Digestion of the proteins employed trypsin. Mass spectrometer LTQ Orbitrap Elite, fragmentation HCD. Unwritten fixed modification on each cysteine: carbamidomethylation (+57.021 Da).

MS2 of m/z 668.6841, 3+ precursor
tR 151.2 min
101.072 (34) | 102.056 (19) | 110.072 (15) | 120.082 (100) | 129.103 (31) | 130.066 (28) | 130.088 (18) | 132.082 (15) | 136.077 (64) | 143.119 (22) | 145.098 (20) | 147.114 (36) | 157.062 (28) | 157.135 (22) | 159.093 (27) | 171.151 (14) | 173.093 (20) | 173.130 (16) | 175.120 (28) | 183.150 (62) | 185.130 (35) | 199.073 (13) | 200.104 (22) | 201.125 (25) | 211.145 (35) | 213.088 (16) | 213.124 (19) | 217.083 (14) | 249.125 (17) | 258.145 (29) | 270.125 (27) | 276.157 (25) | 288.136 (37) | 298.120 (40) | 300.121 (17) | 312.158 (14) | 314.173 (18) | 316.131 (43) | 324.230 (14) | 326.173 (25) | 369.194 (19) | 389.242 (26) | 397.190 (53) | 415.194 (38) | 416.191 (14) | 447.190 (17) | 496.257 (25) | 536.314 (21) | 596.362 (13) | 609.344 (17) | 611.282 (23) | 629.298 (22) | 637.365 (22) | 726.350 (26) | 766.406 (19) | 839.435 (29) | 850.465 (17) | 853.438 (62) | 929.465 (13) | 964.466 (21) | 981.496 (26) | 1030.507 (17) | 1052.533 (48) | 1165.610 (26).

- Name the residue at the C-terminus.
  Lysine [K].

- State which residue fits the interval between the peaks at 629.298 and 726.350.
  The spacing comes out at 97.052. That corresponds to proline (P), residue mass 97.053.

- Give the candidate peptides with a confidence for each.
  EWVVDPIIAQSETFIEK
P(correct): 99%

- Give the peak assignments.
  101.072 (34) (immonium Q) | 102.056 (19) (a1) | 110.072 (15) (?) | 120.082 (100) (immonium F) | 129.103 (31) (y1-H2O) | 130.066 (28) (?) | 130.088 (18) (y1-NH3) | 132.082 (15) (?) | 136.077 (64) (?) | 143.119 (22) (?) | 145.098 (20) (?) | 147.114 (36) (y1) | 157.062 (28) (?) | 157.135 (22) (int. IA-CO) | 159.093 (27) (immonium W) | 171.151 (14) (?) | 173.093 (20) (?) | 173.130 (16) (?) | 175.120 (28) (?) | 183.150 (62) (int. PI-CO) | 185.130 (35) (int. IA) | 199.073 (13) (int. SE-H2O) | 200.104 (22) (int. AQ) | 201.125 (25) (?) | 211.145 (35) (int. PI) | 213.088 (16) (int. DP) | 213.124 (19) (?) | 217.083 (14) (int. SE) | 249.125 (17) (int. TF) | 258.145 (29) (y2-H2O) | 270.125 (27) (?) | 276.157 (25) (y2) | 288.136 (37) (a2) | 298.120 (40) (b2-H2O) | 300.121 (17) (?) | 312.158 (14) (int. VDP) | 314.173 (18) (int. VVD) | 316.131 (43) (b2) | 324.230 (14) (int. PII) | 326.173 (25) (int. DPI) | 369.194 (19) (?) | 389.242 (26) (y3) | 397.190 (53) (b3-H2O) | 415.194 (38) (?) | 416.191 (14) (?) | 447.190 (17) (?) | 496.257 (25) (b4-H2O) | 536.314 (21) (y4) | 596.362 (13) (?) | 609.344 (17) (?) | 611.282 (23) (b5-H2O) | 629.298 (22) (b5) | 637.365 (22) (y5) | 726.350 (26) (b6) | 766.406 (19) (y6) | 839.435 (29) (b7) | 850.465 (17) (?) | 853.438 (62) (y7) | 929.465 (13) (?) | 964.466 (21) (y8-NH3) | 981.496 (26) (y8) | 1030.507 (17) (?) | 1052.533 (48) (y9) | 1165.610 (26) (y10).

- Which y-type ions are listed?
  y1, y2, y3, y4, y5, y6, y7, y8, y9 and y10.

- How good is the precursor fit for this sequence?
  Calculation gives m/z 668.6823, hence an error of +2.6 ppm.

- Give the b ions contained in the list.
  b2, b5, b6 and b7.

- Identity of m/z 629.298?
  m/z 629.298 = b5; the first 5 residues (EWVVD), charge 1+.